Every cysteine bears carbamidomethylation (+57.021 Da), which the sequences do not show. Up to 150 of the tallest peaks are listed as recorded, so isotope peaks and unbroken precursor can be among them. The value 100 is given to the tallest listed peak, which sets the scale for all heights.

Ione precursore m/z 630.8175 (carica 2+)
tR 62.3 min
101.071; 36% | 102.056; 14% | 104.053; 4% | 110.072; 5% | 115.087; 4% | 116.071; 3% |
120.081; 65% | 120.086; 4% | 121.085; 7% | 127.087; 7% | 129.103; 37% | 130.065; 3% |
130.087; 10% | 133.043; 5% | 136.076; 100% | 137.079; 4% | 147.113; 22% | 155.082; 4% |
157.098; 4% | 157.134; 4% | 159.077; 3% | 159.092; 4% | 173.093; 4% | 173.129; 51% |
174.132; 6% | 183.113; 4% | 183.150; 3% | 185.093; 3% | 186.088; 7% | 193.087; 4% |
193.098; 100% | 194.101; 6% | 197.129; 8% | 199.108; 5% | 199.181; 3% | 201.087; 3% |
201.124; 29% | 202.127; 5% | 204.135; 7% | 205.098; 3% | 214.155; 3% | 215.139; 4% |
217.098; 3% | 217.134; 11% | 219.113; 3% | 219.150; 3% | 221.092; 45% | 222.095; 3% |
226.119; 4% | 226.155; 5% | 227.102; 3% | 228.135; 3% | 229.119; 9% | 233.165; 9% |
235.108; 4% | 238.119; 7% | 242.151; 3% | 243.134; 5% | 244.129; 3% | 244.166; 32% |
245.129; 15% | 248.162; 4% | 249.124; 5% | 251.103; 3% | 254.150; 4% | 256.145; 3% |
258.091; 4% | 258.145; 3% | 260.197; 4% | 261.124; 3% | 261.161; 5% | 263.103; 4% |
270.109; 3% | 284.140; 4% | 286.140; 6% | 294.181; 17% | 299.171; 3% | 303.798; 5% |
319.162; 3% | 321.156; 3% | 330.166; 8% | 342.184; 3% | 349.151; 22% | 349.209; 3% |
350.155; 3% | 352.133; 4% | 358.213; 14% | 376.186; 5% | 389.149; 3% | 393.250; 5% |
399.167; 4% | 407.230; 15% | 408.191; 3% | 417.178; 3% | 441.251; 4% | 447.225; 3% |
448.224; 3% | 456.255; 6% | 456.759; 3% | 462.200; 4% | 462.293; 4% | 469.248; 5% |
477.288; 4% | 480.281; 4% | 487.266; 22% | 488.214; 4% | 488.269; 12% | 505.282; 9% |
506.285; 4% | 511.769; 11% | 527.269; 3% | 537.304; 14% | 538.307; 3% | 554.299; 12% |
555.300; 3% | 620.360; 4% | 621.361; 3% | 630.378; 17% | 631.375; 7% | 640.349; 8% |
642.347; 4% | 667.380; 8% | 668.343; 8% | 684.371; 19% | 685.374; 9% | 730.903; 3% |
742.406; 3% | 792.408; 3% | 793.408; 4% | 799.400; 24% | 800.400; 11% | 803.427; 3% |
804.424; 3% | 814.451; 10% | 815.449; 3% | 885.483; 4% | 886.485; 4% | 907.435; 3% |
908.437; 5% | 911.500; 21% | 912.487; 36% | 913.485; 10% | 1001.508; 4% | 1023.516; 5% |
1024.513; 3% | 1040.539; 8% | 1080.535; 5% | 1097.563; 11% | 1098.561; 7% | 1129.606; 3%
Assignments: 147.113 is y1 +K | 294.181 is y2 +F | 393.250 is y3 +V | 480.281 is y4 +S | 537.304 is y5 +G | 684.371 is y6 +F | 799.400 is y7 +D | 912.487 is y8 +L | 1040.539 is y9 +Q | 1097.563 is y10 +G | 221.092 is b2 +YG | 349.151 is b3 +Q | 129.103 is y1-H2O | 130.087 is y1-NH3 | 1023.516 is y9-NH3 | 511.769 is y9-H2O²⁺ | 1080.535 is y10-NH3 | 193.098 is a2 | 321.156 is a3 | 186.088 is int GQ | 201.124 is int LD-CO | 205.098 is int FG | 214.155 is int QL-CO | 226.119 is int GSV-H2O | 229.119 is int LD | 235.108 is int DF-CO | 242.151 is int QL | 244.129 is int GSV | 263.103 is int DF | 299.171 is int GQL | 376.186 is int LDF | 101.071 is imm(Q) | 120.081 is imm(F) | 136.076 is imm(Y) | 121.085 is imm(F) iso1 | 137.079 is imm(Y) iso1 | 194.101 is a2 iso1 | 202.127 is int LD-CO iso1 | 222.095 is b2 iso1 | 350.155 is b3 iso1 | 538.307 is y5 iso1 | 685.374 is y6 iso1 | 800.400 is y7 iso1 | 913.485 is y8 iso1 | 1024.513 is y9-NH3 iso1 | 1098.561 is y10 iso1
Match: YGQLDFGSVFK
Confidence: 99%
Modified residues: none
Calculated mass: 1259.6186 Da
Share of listed intensity explained: 54%
From protein: 3-hydroxyisobutyrate dehydrogenase (LOC116288581, A0A6P8H7F7)
Location: 311-321
Measured neutral mass: 1259.620 Da
Termini: one end was not made by the enzyme

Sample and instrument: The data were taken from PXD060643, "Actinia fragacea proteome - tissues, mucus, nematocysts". Organism of origin: Actinia fragacea. The sample: extract: SDT buffer protein extract, trypsin digest. The enzyme used for digestion was trypsin. MS instrument: Q Exactive HF | fragmentation: HCD.